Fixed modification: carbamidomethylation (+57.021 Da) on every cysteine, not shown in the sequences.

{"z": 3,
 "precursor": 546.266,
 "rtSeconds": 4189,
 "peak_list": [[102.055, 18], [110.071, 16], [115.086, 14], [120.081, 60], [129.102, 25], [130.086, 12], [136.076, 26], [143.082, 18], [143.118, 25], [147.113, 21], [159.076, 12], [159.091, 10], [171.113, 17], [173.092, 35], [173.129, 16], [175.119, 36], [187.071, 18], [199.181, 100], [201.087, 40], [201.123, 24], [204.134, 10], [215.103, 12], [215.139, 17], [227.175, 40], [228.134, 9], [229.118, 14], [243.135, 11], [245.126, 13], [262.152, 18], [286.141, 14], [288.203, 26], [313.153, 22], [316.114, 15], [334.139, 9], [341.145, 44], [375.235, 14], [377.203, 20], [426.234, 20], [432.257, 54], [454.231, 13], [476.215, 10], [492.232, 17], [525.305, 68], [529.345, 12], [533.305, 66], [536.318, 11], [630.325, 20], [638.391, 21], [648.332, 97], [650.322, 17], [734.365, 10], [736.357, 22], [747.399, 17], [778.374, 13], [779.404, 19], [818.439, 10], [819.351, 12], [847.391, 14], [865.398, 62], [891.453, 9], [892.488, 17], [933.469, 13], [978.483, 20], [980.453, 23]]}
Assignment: AAFGEEVDAVDTGISR
How sure: 99%
PTMs: none; Formula: C69H109N19O27; Monoisotopic mass: 1635.7740 Da; Bond coverage: 11 of 15; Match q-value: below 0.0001; Protein: DNA fragmentation factor subunit alpha (DFFA, O00273); Measured neutral mass: 1635.776 Da
Fragment assignments:
- 102.055: immonium E
- 115.086: a2
- 120.081: immonium F
- 143.082: b2
- 175.119: y1
- 245.126: y2-17
- 262.152: y2
- 286.141: internal-VDA
- 316.114: internal-GEE
- 334.139: internal-FGE
- 375.235: y3
- 432.257: y4
- 476.215: b5
- 533.305: y5
- 630.325: y6-18
- 648.332: y6
- 747.399: y7
- 818.439: y8
- 819.351: b8
- 933.469: y9

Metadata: The study's record names Homo sapiens and Mus musculus. The sample: material: pancreatic islets. Digestion: trypsin. The peptide ions were fragmented by HCD; the mass spectrometer was Q Exactive.